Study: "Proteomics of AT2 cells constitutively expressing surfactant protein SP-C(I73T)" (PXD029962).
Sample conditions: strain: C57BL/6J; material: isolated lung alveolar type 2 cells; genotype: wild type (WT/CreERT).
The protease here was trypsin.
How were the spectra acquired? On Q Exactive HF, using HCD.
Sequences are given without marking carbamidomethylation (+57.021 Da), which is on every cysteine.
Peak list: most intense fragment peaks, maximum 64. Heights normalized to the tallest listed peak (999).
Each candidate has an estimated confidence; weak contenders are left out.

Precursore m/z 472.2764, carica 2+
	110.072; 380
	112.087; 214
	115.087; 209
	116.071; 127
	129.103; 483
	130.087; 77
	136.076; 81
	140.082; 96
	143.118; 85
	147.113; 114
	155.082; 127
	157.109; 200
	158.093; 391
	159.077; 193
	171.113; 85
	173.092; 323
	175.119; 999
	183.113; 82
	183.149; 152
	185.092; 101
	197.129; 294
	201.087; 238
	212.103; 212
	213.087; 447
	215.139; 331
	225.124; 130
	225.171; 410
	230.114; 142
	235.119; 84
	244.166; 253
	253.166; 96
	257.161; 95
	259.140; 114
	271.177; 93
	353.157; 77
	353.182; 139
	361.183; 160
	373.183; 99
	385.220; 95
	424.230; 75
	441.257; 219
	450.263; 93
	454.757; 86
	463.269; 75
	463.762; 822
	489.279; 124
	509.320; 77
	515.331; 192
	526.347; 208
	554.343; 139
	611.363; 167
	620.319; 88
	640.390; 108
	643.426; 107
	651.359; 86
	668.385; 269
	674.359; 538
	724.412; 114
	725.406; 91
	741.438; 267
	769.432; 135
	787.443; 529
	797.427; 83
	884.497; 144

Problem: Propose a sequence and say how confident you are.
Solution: RLGGGLGGTR
Match confidence: very strong, 99%

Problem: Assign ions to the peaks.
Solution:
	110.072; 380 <?>
	112.087; 214 <imm(R-17)>
	115.087; 209 <?>
	116.071; 127 <?>
	129.103; 483 <?>
	130.087; 77 <?>
	136.076; 81 <?>
	140.082; 96 <?>
	143.118; 85 <?>
	147.113; 114 <?>
	155.082; 127 <?>
	157.109; 200 <y1-18>
	158.093; 391 <y1-17>
	159.077; 193 <?>
	171.113; 85 <?>
	173.092; 323 <?>
	175.119; 999 <y1>
	183.113; 82 <?>
	183.149; 152 <?>
	185.092; 101 <?>
	197.129; 294 <?>
	201.087; 238 <?>
	212.103; 212 <?>
	213.087; 447 <?>
	215.139; 331 <?>
	225.124; 130 <?>
	225.171; 410 <?>
	230.114; 142 <?>
	235.119; 84 <?>
	244.166; 253 <?>
	253.166; 96 <b2-17>
	257.161; 95 <?>
	259.140; 114 <y2-17>
	271.177; 93 <?>
	353.157; 77 <?>
	353.182; 139 <?>
	361.183; 160 <?>
	373.183; 99 <y4-17>
	385.220; 95 <b9(2+)>
	424.230; 75 <b5-17>
	441.257; 219 <b5>
	450.263; 93 <?>
	454.757; 86 <?>
	463.269; 75 <p-18(2+)>
	463.762; 822 <p-17(2+)>
	489.279; 124 <?>
	509.320; 77 <?>
	515.331; 192 <?>
	526.347; 208 <a6>
	554.343; 139 <b6>
	611.363; 167 <b7>
	620.319; 88 <?>
	640.390; 108 <a8>
	643.426; 107 <?>
	651.359; 86 <b8-17>
	668.385; 269 <b8>
	674.359; 538 <y8>
	724.412; 114 <?>
	725.406; 91 <?>
	741.438; 267 <a9>
	769.432; 135 <b9>
	787.443; 529 <y9>
	797.427; 83 <?>
	884.497; 144 <?>

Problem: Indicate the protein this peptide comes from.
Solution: U1 small nuclear ribonucleoprotein 70 kDa (Snrnp70, Q62376), residues 191 to 200.

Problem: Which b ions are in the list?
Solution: b5, b6, b7, b8 and b9.

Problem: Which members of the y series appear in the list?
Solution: y1, y8 and y9.

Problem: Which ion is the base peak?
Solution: mz=175.119; ion=y1; description=the last residue (R), charge 1+